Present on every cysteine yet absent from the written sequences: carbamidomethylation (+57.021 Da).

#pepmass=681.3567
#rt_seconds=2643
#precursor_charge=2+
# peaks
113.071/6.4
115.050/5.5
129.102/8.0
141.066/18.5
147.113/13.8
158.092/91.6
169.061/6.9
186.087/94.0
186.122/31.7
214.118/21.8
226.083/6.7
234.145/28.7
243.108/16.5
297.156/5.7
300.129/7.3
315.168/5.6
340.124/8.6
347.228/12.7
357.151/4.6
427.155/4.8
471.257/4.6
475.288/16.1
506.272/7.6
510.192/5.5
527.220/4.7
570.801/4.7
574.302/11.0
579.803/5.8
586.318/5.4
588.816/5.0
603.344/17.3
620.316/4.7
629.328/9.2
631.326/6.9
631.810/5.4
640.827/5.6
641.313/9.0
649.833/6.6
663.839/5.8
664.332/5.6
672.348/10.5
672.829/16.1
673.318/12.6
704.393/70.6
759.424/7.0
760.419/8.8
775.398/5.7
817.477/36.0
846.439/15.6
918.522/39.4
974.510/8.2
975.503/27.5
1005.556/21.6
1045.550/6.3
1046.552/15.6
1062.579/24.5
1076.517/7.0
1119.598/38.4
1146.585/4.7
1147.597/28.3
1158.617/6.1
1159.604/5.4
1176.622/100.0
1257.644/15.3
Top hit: NAGGGSTITQQLSK - 99%
Mods: none; Calculated mass: 1360.6947 Da; Mass error: +3.1 ppm; Bonds covered: 12 of 13; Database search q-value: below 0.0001; Precursor neutral mass: 1360.699 Da; Stretches of unproven order: N1-A2
Annotated peaks: {"y1": 147.113, "y2": 234.145, "y3": 347.228, "y4": 475.288, "y5": 603.344, "y6": 704.393, "y7": 817.477, "y8": 918.522, "y9": 1005.556, "y10": 1062.579, "y11": 1119.598, "y12": 1176.622, "y12^2": 588.816, "b2": 186.087, "b3": 243.108, "b4": 300.129, "b5": 357.151, "y1-H2O": 129.102, "y5-NH3": 586.318, "y10-NH3": 1045.550, "y12-H2O": 1158.617, "y12-NH3": 1159.604, "y12-H2O^2": 579.803, "b2-NH3": 169.061, "b3-NH3": 226.083, "b5-NH3": 340.124, "b6-NH3": 427.155, "b7-H2O": 527.220, "a2": 158.092, "precursor-H2O^2": 672.348, "internal GG": 115.050, "internal ITQQ": 471.257}

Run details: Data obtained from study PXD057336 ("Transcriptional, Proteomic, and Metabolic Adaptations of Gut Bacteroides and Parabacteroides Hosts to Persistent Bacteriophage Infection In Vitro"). Digestion enzyme: trypsin. The peptide ions were fragmented by HCD; the mass spectrometer was Orbitrap Exploris 480.